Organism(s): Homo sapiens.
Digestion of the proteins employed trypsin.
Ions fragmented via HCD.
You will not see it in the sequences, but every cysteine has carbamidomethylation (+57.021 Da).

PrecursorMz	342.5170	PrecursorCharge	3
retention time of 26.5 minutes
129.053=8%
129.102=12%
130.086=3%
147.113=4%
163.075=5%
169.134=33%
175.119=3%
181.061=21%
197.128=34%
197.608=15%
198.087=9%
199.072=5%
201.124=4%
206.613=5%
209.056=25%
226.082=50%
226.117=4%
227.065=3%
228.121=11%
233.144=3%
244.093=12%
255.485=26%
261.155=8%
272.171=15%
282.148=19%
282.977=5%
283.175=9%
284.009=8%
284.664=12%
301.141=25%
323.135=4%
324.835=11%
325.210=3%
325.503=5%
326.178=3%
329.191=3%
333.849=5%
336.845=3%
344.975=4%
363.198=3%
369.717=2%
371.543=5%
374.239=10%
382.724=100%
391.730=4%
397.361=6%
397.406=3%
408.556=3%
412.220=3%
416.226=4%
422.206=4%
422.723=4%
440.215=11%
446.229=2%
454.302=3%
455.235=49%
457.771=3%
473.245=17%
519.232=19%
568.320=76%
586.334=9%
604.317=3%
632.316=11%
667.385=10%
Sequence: ENPVLGSGPR
Certainty: very strong
Alternatives: n/a
Modifications: none
Elemental formula: C43H72N14O15
Monoisotopic mass: 1024.5302 Da
Error: -1.0 ppm
Intensity explained: 59%
Protein: Uncharacterized protein C19orf44 (C19orf44, Q9H6X5)
Species: Homo sapiens
Observed mass: 1024.529 Da
Peak labels: y1 175.12; y2 272.17; y3 329.19; y4 416.23; y5 473.25; y6 586.33; y8++ 391.73; b2 244.09; b4 440.22; y5-H2O 455.24; y5-H2O++ 228.12; y6-H2O 568.32; y6-H2O++ 284.66; y7-H2O 667.39; y8-H2O++ 382.72; b2-H2O 226.08; b2-NH3 227.07; b3-H2O 323.14; b4-H2O 422.21; a4 412.22; p-NH3+++ 336.85; internal PV-CO 169.13; internal PV 197.13